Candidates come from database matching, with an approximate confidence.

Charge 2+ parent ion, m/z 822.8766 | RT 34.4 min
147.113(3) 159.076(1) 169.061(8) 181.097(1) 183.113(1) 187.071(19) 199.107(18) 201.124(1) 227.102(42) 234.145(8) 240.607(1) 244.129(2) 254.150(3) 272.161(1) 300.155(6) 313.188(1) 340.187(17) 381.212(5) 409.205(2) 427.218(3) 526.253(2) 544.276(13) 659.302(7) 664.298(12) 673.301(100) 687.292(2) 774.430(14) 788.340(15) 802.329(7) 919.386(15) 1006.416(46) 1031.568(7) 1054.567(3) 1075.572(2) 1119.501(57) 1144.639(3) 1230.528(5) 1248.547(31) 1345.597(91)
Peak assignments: 147.11 [y1 +K], 234.15 [y2 +S], 381.21 [y3 +F], 544.28 [y4 +Y], 659.30 [y5 +D], 788.34 [y6 +E], 919.39 [y7 +M], 1006.42 [y8 +S], 1119.50 [y9 +L], 1248.55 [y10 +E], 1345.60 [y11 +P], 673.30 [y11++], 187.07 [b2 +EG], 300.16 [b3 +I], 526.25 [b5 +PE], 1230.53 [y10-H2O], 664.30 [y11-H2O++], 169.06 [b2-H2O], 159.08 [a2], 272.16 [a3], 183.11 [int LS-H2O], 199.11 [int PE-CO], 201.12 [int LS], 227.10 [int PE], 340.19 [int IPE], 427.22 [int PELS]
What it could be:
1) EGIPELSMEDYFSK: almost certain
Calculated mass: 1643.7389 Da
Precursor error: -0.1 ppm
Bond coverage: 12 of 13
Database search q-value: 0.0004

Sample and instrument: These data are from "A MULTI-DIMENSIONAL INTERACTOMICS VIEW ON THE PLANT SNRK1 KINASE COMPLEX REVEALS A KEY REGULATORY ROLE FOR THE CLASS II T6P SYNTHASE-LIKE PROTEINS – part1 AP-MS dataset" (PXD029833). The sample was sourced from Arabidopsis thaliana. Enzyme used for proteolysis: trypsin.